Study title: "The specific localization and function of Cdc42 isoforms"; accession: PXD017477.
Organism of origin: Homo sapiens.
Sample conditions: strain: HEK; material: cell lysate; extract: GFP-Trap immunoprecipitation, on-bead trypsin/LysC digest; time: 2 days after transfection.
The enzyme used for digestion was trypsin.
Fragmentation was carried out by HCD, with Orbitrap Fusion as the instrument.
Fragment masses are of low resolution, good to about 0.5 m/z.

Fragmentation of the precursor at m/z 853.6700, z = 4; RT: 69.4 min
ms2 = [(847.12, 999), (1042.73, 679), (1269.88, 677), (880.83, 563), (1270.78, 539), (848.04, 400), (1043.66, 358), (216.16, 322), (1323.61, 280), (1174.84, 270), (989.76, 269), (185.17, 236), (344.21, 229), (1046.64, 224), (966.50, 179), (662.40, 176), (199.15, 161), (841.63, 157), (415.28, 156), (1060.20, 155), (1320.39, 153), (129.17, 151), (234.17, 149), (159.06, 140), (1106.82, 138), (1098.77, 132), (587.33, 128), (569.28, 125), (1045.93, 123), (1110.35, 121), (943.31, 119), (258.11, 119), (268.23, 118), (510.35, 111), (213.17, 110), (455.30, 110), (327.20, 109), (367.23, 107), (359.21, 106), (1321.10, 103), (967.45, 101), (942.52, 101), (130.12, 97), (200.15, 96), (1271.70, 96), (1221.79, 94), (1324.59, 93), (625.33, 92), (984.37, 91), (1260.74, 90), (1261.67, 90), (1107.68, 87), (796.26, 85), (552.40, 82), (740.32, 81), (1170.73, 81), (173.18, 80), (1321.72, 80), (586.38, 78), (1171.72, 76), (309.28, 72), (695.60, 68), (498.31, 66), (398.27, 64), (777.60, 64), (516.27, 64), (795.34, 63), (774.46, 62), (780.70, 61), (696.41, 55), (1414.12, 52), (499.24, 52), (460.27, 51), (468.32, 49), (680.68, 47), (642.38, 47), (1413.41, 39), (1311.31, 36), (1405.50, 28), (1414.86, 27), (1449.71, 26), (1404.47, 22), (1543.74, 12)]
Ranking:
1. SQQATAWTPTQQPGGQLRN(+0.98)GSLHIIDDFESK: likely, 80%
2. SQQATAWTPTQQPGGQ(+0.98)LRNGSLHIIDDFESK: unlikely, 5%
Protein match: WAS/WASL-interacting protein family member 3 (WIPF3, A6NGB9)
Organism: Homo sapiens
Precursor neutral mass: 3410.651 Da
Matched peaks for the first candidate:
129.17	y1-H2O
159.06	immonium W
199.15	b2-NH3
216.16	b2
234.17	y2
327.20	b3-NH3
344.21	b3
398.27	b4-NH3
415.28	b4
498.31	b5-H2O
510.35	y4
516.27	b5
552.40	y9²⁺
569.28	b6-H2O
587.33	b6
625.33	y5
695.60	y19³⁺
740.32	y6
847.12	y23³⁺
880.83	y24³⁺
942.52	y25³⁺
966.50	y8
967.45	y8 isotope
1042.73	y19²⁺
1098.77	b21²⁺
1106.82	y20²⁺
1170.73	y21²⁺
1260.74	y23-H2O²⁺
1269.88	y23²⁺
1311.31	y24-H2O²⁺
1320.39	y24²⁺
1404.47	y25-H2O²⁺
1413.41	y25²⁺